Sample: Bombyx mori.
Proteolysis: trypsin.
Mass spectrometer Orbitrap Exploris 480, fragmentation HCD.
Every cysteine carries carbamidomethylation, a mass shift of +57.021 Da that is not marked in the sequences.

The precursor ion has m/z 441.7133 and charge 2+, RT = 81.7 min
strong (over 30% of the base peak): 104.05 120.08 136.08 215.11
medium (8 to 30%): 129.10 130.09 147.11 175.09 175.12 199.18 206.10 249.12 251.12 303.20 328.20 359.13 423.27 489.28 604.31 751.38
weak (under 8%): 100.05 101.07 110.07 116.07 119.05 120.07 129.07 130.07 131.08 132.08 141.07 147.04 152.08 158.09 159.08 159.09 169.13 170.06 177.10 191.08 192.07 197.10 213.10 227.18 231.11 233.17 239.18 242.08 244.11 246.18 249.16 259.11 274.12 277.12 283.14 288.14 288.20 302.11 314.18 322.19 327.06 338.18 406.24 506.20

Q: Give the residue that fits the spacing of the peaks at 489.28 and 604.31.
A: A residue mass of 115.03, that of aspartate (D), matches the observed gap of 115.03.

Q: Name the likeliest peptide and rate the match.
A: MFDWGVK
Estimated confidence: very high, 99%

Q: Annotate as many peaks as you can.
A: imm M = 104.05; imm F = 120.08; y1-H2O = 129.10; y1-NH3 = 130.09; y1 = 147.11; imm W = 159.09; internal WG = 244.11; y2 = 246.18; a2 = 251.12; internal DW-CO = 274.12; internal DW = 302.11; y3 = 303.20; internal DWG = 359.13; y4 = 489.28; internal FDWG = 506.20; y5 = 604.31; y6 = 751.38

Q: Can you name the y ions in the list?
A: y1, y2, y3, y4, y5 and y6.

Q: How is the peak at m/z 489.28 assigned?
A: At m/z 489.28: y4, corresponding to the last 4 residues (WGVK), charge 1+.

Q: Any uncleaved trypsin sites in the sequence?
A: Zero.